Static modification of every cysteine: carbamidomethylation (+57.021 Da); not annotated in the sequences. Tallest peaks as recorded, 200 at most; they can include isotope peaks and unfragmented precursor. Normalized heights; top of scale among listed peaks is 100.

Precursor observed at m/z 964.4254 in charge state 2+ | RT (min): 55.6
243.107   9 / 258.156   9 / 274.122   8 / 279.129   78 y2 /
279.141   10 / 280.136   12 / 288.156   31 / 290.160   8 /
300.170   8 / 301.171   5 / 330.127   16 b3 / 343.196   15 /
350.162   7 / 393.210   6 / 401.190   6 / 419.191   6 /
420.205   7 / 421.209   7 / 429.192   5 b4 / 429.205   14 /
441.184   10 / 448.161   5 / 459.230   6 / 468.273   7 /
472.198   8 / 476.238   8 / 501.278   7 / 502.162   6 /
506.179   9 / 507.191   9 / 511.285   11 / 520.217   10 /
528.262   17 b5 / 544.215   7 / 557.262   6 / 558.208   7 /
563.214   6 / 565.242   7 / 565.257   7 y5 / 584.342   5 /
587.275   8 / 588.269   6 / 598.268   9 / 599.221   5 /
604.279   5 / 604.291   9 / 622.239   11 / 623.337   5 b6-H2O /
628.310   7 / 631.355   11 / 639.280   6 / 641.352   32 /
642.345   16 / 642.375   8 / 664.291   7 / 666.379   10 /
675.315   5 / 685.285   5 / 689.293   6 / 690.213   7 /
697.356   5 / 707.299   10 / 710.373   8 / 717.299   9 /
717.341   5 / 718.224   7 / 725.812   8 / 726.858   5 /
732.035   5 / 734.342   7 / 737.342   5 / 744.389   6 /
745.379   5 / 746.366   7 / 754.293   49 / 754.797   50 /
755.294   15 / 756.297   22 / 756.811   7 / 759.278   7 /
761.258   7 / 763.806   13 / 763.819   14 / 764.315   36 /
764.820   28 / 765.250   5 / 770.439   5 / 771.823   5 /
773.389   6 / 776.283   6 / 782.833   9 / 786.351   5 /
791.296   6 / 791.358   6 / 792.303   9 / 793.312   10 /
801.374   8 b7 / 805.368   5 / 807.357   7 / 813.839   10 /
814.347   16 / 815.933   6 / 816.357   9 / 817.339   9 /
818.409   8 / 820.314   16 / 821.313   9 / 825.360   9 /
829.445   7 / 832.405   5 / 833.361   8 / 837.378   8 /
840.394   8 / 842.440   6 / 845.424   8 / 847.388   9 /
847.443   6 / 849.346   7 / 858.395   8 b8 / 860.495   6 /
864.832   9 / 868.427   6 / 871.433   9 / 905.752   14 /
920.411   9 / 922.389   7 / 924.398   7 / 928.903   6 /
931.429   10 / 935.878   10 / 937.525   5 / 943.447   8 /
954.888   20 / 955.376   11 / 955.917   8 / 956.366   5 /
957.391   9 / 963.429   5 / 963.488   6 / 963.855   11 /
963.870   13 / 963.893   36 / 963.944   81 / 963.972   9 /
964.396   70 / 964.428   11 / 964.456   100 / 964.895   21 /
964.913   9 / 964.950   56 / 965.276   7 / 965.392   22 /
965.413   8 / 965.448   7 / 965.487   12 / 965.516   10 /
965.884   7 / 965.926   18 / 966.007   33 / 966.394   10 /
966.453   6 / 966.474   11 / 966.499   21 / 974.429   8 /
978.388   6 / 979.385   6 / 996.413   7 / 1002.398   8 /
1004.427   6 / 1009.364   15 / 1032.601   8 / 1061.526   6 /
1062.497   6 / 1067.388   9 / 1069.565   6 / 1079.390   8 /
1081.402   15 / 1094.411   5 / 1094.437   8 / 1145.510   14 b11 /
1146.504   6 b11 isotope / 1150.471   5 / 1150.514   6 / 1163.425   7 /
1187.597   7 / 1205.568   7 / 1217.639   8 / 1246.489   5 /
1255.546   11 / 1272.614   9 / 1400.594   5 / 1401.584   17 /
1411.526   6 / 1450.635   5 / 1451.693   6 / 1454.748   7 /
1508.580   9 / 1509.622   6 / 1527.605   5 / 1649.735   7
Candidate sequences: {"EAEVVLCGGTESMSQAPY": "98%"}
Elemental formula: C80H126N20O31S2
Monoisotopic mass: 1926.8339 Da
Mass error: +1.2 ppm
Share of listed intensity explained: 7%
Bonds covered: 8 of 17
Protein: 3-ketoacyl-CoA thiolase, mitochondrial (ACAA2, P42765)
Position in protein: 110-127
Protein's organism: Homo sapiens
Residues whose order the peaks leave open: E1-E3, L6-C7, G9-E11, S12-M13, S14-A16, P17-Y18

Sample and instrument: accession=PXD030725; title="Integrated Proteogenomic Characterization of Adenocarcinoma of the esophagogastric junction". Sample species: Homo sapiens. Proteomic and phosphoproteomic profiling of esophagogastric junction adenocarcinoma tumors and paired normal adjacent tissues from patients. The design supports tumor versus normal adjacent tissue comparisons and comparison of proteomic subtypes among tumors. Recorded for this sample: material: esophagogastric junction tissue. Digestion protease: trypsin. Instrument used: autoflex.